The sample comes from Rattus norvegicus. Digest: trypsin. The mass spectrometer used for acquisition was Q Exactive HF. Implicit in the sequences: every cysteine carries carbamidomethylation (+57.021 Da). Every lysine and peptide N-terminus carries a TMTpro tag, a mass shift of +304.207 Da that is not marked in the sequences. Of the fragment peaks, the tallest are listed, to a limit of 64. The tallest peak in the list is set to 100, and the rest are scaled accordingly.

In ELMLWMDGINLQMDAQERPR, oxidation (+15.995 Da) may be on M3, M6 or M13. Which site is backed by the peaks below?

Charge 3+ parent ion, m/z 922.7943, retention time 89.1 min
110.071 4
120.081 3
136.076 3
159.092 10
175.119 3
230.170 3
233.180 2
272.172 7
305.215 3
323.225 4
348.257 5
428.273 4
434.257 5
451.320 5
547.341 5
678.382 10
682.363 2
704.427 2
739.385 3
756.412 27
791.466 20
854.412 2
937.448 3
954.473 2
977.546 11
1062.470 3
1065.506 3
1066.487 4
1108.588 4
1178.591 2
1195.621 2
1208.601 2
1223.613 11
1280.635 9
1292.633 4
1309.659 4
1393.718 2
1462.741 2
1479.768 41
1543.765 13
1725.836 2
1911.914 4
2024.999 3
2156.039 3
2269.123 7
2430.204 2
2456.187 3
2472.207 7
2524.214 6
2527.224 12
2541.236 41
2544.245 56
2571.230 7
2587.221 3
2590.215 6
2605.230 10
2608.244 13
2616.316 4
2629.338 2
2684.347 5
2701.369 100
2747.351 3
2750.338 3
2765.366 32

Compatible with b7+ at 1223.613, b8+ at 1280.635 and y13+ at 1543.765: M13. Not compatible: M6. Take b4+ at 791.466, b7+ at 1223.613 and y13+ at 1543.765: this evidence fits M13 and not M3. The modification resides on M13; written in full, ELMLWMDGINLQM[Oxidation]DAQERPR.

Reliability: almost certain
Peak labels: [(175.119, "y1+"), (272.172, "y2+"), (428.273, "y3+"), (756.412, "y6+"), (1543.765, "y13+"), (434.257, "b1+"), (547.341, "b2+"), (678.382, "b3+"), (791.466, "b4+"), (977.546, "b5+"), (1108.588, "b6+"), (1223.613, "b7+"), (1280.635, "b8+"), (1393.718, "b9+"), (739.385, "y6-NH3+"), (854.412, "y7-NH3+"), (954.473, "y8-CH4SO+"), (1309.659, "y11-CH4SO+"), (1479.768, "y13-CH4SO+"), (1725.836, "y15-CH4SO+"), (1911.914, "y16-CH4SO+"), (2024.999, "y17-CH4SO+"), (2156.039, "y18-CH4SO+"), (2269.123, "y19-CH4SO+"), (1195.621, "a7+"), (159.092, "Imm-W"), (305.215, "whole tag")]